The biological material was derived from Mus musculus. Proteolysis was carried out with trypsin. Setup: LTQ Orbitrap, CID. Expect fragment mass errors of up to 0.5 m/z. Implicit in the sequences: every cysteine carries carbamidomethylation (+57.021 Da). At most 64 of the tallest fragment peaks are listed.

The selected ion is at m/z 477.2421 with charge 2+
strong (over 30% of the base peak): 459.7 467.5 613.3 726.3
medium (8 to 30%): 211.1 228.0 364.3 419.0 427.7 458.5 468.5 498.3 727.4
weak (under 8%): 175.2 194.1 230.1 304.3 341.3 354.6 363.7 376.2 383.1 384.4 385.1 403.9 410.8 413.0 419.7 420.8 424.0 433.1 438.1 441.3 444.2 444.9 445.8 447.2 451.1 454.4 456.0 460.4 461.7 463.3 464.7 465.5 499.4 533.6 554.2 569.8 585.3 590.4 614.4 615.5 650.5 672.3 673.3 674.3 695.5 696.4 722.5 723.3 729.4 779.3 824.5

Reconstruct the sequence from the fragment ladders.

Neutral precursor mass: 952.470 Da, from m/z 477.2421 at charge 2+.

Beginning at water plus a proton (19.018), read the y ions from the C-terminus:
y1 175.2: +156.2 = R
y2 304.3: +129.1 = E
y3 441.3: +137.0 = H
y4 498.3: +57.0 = G
y5 613.3: +115.0 = D
y6 726.3: +113.0 = L/I
Remaining mass between the last y ion and MH+: 227.2 = tentatively A + R, or K/Q + V, or L/I + N, order unknown

b series, N-terminal residue first, counted from a proton (1.007):
b2 228.0: +227.0 = tentatively A + R, or K/Q + V, or L/I + N, order unknown
b3 341.3: +113.3 = L/I
b 650.5: +309.2 = a gap of unknown composition
b 779.3: +128.8 = E
Gap between the last b ion and the whole peptide (MH+, less water): 156.2 = R

These steps get as far as <227.0>LDGHER, leaving the gaps open. Each L may be isoleucine.

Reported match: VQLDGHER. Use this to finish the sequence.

227.0 = VQ (calculated 227.127)
Its calculated mass is 952.473 Da, and the precursor gives 952.470.

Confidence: confident
Annotation:
y1 175.2
b2-NH3 211.1
b2 228.0
y2 304.3
b3 341.3
y7-H2O^2+ 419.0
y7^2+ 427.7
y3 441.3
y4 498.3
y4 13C 499.4
y5 613.3
y5 13C 614.4
b6 650.5
y6 726.3
y6 13C 727.4
b7 779.3